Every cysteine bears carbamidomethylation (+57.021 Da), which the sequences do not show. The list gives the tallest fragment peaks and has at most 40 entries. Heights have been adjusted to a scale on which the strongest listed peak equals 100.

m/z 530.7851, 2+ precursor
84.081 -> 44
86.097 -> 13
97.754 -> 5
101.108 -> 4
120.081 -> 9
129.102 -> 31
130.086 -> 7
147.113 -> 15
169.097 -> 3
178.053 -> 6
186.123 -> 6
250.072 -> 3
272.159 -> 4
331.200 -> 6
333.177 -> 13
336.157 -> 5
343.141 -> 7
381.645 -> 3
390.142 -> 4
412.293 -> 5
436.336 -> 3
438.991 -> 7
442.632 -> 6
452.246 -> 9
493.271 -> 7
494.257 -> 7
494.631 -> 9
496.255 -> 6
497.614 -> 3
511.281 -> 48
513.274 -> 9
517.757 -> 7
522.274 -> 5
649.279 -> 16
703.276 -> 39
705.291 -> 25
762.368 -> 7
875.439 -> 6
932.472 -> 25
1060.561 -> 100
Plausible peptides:
#1 KGLISNDGEK (confidence 99%)
Modifications: none
Explained intensity: 56%
Backbone bonds with an ion: 6 of 9
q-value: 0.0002
From protein: Beta-glucuronidase (BKM63_20290, A0A1J7CKW7)
Residues: 572-581
Protein's organism: Flavobacterium johnsoniae
Neutral mass: 1059.556 Da
Residues the ladder does not order: S5-D7, G8-E9
Peak annotations:
147.113 → y1 +K
333.177 → y3 +GE
649.279 → y6 +SND
762.368 → y7 +I
875.439 → y8 +L
932.472 → y9 +G
186.123 → b2 +KG
412.293 → b4 +LI
129.102 → y1-18
130.086 → y1-17
169.097 → b2-17
101.108 → a1
522.274 → precursor-17^2
1060.561 → precursor
84.081 → K-17 immonium
86.097 → L/I immonium

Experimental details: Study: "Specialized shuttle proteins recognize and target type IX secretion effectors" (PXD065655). The biological source of the sample is Flavobacterium johnsoniae. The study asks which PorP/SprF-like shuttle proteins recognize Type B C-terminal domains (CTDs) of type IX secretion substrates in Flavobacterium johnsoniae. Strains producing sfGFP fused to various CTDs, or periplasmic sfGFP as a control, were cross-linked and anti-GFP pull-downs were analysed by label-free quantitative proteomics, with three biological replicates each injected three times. Sample conditions: strain: CJ1827 (streptomycin-resistant derivative of ATCC 17061); material: cell lysate; medium: Casitone Yeast Extract (CYE); extract: anti-GFP co-immunoprecipitation after DSSO cross-linking. The peptides result from digestion with trypsin. Measurements were performed with Q Exactive Plus as the instrument. These are deconvoluted peaks, so an ion of higher charge, the precursor included, can appear at its 1+ m/z.